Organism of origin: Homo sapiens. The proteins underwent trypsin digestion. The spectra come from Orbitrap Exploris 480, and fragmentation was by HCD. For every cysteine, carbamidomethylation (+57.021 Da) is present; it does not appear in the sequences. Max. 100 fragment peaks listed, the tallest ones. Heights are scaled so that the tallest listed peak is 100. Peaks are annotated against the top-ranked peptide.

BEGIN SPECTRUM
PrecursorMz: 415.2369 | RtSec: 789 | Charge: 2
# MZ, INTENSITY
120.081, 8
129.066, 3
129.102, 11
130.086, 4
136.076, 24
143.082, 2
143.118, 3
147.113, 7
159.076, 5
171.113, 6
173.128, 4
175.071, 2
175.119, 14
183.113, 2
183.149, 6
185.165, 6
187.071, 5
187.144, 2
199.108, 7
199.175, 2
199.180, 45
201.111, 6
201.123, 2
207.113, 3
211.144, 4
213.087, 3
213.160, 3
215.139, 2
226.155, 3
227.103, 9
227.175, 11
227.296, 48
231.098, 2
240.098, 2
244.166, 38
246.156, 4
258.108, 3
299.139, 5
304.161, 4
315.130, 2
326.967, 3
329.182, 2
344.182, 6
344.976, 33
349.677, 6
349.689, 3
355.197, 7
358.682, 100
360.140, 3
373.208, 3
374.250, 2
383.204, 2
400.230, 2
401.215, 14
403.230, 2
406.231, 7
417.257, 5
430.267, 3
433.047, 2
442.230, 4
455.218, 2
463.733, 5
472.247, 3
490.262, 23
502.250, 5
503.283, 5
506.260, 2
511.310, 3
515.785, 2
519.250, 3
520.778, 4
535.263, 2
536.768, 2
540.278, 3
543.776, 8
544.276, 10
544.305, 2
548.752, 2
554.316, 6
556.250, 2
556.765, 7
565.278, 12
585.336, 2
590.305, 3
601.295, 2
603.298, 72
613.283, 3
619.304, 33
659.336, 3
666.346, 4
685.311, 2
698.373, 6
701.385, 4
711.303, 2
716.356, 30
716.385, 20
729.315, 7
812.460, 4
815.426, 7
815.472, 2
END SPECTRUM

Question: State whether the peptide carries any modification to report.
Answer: No modification to report.

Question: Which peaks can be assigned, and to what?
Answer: {"147.113": "y1", "244.166": "y2", "373.208": "y3", "502.250": "y4", "603.298": "y5", "716.385": "y6", "227.175": "b2", "129.102": "y1-H2O", "130.086": "y1-NH3", "226.155": "y2-H2O", "355.197": "y3-H2O", "698.373": "y6-H2O", "349.689": "y6-H2O++", "199.180": "a2", "406.231": "parent-H2O++", "344.182": "int. LTE", "360.140": "int. TEE"}

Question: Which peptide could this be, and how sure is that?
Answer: ILTEEPK (confident)